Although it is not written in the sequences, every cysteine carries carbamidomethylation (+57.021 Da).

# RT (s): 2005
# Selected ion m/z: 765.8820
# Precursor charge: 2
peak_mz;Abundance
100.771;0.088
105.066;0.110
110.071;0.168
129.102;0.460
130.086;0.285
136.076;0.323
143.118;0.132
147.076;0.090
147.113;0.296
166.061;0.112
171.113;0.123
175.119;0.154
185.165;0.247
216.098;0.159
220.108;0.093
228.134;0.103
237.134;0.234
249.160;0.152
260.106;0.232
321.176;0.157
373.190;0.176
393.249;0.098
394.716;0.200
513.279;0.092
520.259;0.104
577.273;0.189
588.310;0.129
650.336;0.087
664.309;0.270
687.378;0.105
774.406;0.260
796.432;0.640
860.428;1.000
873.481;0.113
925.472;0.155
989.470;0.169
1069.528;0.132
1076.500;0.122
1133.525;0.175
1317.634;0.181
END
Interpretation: GILNGSEPVSPASM(+15.99)R
P(correct): 99%
Also possible: none found
PTMs: oxidation on M14 | Monoisotopic mass: 1529.7508 Da | Error: -0.9 ppm | Explained intensity: 43% | Protein match: Long-chain-fatty-acid--AMP ligase FadD32 (fadD32, O53580) | Residues: 316-330 | Taxon: Mycobacterium tuberculosis | Precursor neutral mass: 1529.749 Da
Annotation: 860.428 [y8], 796.432 [y8-CH4SO], 664.309 [y6], 577.273 [y5], 373.190 [y7-H2O(2+)], 1133.525 [y11], 989.470 [y9], 925.472 [y9-CH4SO], 175.119 [y1], 143.118 [a2], 1069.528 [y11-CH4SO], 171.113 [b2], 1076.500 [y10], 513.279 [y5-CH4SO]

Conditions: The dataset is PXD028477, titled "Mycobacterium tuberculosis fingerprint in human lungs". Organisms in this study: Homo sapiens and Mycobacterium tuberculosis H37Rv. Proof-of-concept study testing whether pulmonary tuberculosis can be diagnosed from exhaled breath condensate (EBC) by detecting Mycobacterium tuberculosis lipids, lipoarabinomannan and proteins. Label-free proteomics compared individual EBCs from smear-positive adult TB patients and culture- or smear-positive children with healthy adults, healthy children and adults with bacterial pneumonia, and followed some children during anti-TB treatment. The sample: material: exhaled breath condensate; extract: total protein, trypsin digest. Protein digestion was performed with trypsin. Spectra from Q Exactive HF-X.